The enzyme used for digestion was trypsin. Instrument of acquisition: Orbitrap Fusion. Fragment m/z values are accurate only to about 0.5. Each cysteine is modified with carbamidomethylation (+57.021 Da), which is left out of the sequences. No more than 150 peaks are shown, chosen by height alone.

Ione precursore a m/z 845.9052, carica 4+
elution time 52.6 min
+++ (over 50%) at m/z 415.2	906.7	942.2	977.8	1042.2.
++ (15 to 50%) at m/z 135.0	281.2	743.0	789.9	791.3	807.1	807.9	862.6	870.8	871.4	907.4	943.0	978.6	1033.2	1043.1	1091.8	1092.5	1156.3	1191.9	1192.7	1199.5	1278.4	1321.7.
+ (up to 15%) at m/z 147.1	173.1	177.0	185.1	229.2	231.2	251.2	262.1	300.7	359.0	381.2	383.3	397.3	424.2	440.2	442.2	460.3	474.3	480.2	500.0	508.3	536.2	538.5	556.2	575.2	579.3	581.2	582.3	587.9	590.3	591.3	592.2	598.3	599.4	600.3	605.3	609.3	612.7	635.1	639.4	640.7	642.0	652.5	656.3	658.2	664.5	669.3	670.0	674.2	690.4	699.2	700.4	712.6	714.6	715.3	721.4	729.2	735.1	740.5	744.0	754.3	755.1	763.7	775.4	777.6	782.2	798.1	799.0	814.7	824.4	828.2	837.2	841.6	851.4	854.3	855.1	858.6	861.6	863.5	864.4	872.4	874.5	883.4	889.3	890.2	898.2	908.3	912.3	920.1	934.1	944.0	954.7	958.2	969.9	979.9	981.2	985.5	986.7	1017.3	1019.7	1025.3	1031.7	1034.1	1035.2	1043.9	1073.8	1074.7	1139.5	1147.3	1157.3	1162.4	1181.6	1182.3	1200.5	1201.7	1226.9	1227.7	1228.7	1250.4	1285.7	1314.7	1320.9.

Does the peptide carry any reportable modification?
No, none.

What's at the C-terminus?
Arginine [R].

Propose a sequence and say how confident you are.
#1 GFGFVTMSTAAEVEAAAQQFNGYEFEGRPLR (0.99)

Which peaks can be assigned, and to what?
a2 177.0
b3 262.1
a4 381.2
a5 480.2
b5 508.3
b6-H2O 591.3
y5 598.3
b6 609.3
y11++ 669.3
b7 740.5
y12++ 743.0
y13++ 807.1
y14++ 871.4
y7 874.5
y15++ 906.7
y16++ 942.2
y17++ 977.8
y18++ 1042.2
y19++ 1091.8
y20++ 1156.3
y21++ 1191.9
b12 1199.5
b12 M+1 1200.5

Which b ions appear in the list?
b3, b5, b6, b7 and b12.